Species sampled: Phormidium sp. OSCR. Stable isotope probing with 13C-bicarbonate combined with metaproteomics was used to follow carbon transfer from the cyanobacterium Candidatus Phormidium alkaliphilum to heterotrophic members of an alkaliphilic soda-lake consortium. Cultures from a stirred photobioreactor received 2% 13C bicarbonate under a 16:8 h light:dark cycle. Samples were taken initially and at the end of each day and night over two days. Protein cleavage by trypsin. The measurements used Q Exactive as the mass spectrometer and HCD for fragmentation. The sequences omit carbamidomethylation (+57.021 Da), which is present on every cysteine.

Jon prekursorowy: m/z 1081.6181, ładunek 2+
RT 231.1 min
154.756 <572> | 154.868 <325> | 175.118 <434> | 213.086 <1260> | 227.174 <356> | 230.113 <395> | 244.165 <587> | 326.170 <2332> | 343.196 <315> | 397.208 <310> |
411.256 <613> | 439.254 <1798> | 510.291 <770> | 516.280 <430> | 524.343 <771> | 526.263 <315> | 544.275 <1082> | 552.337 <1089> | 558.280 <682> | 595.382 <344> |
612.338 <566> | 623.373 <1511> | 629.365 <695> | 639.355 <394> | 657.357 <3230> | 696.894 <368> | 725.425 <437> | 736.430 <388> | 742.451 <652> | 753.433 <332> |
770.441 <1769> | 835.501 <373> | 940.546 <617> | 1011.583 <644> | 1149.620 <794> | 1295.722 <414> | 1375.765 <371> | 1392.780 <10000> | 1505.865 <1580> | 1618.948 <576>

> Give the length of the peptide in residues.
21 residues.

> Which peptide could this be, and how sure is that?
AFPDLLLPGNLAGIIVGQEPK 0.99

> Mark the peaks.
244.165 → y2 +PK
558.280 → y5 +GQE
940.546 → y9
1011.583 → y10 +A
1295.722 → y13 +GNL
696.894 → y14(2+) +P
753.433 → y15(2+) +L
1618.948 → y16 +L
544.275 → b5
657.357 → b6 +L
770.441 → b7 +L
1392.780 → b14
1505.865 → b15 +I
526.263 → b5-H2O
1375.765 → b14-NH3
516.280 → a5
629.365 → a6
742.451 → a7
213.086 → internal PD
227.174 → internal LL
326.170 → internal PDL
439.254 → internal PDLL
552.337 → internal PDLLL

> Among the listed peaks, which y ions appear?
y2, y5, y9, y10, y13, y14, y15 and y16.

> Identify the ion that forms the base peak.
The ion at m/z 1392.780 is b14, corresponding to the first 14 residues (AFPDLLLPGNLAGI), charge 1+.

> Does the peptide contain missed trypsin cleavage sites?
Missed sites: 0.